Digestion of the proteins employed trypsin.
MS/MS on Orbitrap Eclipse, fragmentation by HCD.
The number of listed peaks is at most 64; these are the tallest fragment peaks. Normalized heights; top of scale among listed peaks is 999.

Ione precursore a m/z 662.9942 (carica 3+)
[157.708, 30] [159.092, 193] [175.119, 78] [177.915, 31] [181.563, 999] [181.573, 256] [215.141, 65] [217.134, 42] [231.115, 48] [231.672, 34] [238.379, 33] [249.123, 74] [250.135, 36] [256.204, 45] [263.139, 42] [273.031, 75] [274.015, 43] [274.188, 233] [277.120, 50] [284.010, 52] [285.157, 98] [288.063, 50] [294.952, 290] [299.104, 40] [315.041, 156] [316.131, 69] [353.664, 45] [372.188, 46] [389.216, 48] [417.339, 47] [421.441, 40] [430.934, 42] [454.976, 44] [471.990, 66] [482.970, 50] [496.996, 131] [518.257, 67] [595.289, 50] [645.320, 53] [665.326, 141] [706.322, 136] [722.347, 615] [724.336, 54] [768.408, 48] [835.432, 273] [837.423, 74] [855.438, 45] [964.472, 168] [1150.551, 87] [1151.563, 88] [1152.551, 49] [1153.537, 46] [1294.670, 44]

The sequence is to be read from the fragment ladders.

At charge 3+, a precursor m/z of 662.9942 gives a neutral mass of 1985.961 Da.

y series from the C-terminal end, starting value H2O + H+ (19.018):
y1 175.119: +156.101 = R
y2 274.188: +99.069 = V
y3 389.216: +115.028 = D
y4 518.257: +129.041 = E
y5 665.326: +147.069 = F
y6 722.347: +57.021 = G
y7 835.432: +113.085 = L/I
y8 964.472: +129.040 = E
y9 1150.551: +186.079 = W
Mass difference, last y ion to MH+: 836.42 = an unread stretch

b series | from N-terminus | start H+ (1.007):
b2 277.120: +276.113 = maybe E + F; order not shown
b? 724.336: +447.216 = an unread stretch
b? 837.423: +113.087 = L/I
b? 1152.551: +315.128 = maybe E + W; order not shown

Partial sequence: (276.113 Da)(447.216 Da)LWELGFEDVR. L = Leu or Ile.

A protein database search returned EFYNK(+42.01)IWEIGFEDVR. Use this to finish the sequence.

The gap of 276.113 is EF, calculated 276.111.
The gap of 447.216 is YNK(+42.01), calculated 447.212.
Total: 1985.952 Da calculated, 1985.961 Da from the precursor.

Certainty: 0.99
Assigned peaks: y1 at 175.119, y2 at 274.188, y3 at 389.216, y4 at 518.257, y5 at 665.326, y6 at 722.347, y7 at 835.432, y8 at 964.472, y9 at 1150.551, b2 at 277.120, b5 at 724.336, b6 at 837.423, b8 at 1152.551, y3-NH3 at 372.188, b5-H2O at 706.322, b5-H2O++ at 353.664, a2 at 249.123, int. NK(+42.01) at 285.157, int. WE at 316.131, int. FYNK(+42.01) at 595.289, imm. W at 159.092, y9 isotope at 1151.563